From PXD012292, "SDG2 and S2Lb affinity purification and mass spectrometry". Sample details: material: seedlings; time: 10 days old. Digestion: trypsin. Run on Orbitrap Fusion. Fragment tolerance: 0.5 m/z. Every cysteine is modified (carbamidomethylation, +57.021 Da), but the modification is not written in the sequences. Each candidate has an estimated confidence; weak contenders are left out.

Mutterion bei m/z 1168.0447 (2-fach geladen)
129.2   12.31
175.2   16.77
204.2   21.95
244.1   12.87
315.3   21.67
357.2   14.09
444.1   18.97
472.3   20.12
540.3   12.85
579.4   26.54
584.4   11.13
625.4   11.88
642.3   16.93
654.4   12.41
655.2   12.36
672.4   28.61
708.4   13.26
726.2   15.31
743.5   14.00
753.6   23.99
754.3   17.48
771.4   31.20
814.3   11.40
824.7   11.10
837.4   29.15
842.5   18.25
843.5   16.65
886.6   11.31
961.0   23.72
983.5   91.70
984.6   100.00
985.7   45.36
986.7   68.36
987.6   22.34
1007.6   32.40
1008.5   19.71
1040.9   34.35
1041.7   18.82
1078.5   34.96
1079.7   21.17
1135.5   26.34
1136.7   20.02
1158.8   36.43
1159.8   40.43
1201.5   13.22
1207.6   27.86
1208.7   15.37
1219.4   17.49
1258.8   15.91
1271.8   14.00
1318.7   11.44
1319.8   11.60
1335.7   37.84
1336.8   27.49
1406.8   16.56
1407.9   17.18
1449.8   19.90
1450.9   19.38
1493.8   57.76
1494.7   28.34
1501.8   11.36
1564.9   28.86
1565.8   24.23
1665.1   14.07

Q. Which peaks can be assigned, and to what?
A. {"y(1) +R": 175.2, "y(5)": 579.4, "y(6) +E": 708.4, "y(7) +E": 837.4, "y(9) +GL": 1007.6, "y(10) +A": 1078.5, "y(11) +E": 1207.6, "y(12) +Q": 1335.7, "y(13) +A": 1406.8, "y(14) +S": 1493.8, "y(15) +A": 1564.9, "b(3) +AEN": 315.3, "b(4) +E": 444.1, "b(6) +LD": 672.4, "b(7) +V": 771.4, "b(8) +A": 842.5, "y(12)-NH3": 1318.7, "b(5)-NH3": 540.3, "b(6)-H2O": 654.4, "b(7)-H2O": 753.6, "b(10)-NH3": 983.5, "a(7)": 743.5, "prec-H2O 2+": 1158.8, "y(9) 13C": 1008.5, "y(10) 13C": 1079.7, "y(11) 13C": 1208.7, "y(12)-NH3 13C": 1319.8, "y(12) 13C": 1336.8, "y(13) 13C": 1407.9, "y(14) 13C": 1494.7, "y(15) 13C": 1565.8}

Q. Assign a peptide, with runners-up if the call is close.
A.
1. AENELDVASAQEAGLEESM[Oxidation]VAR | very strong, 99%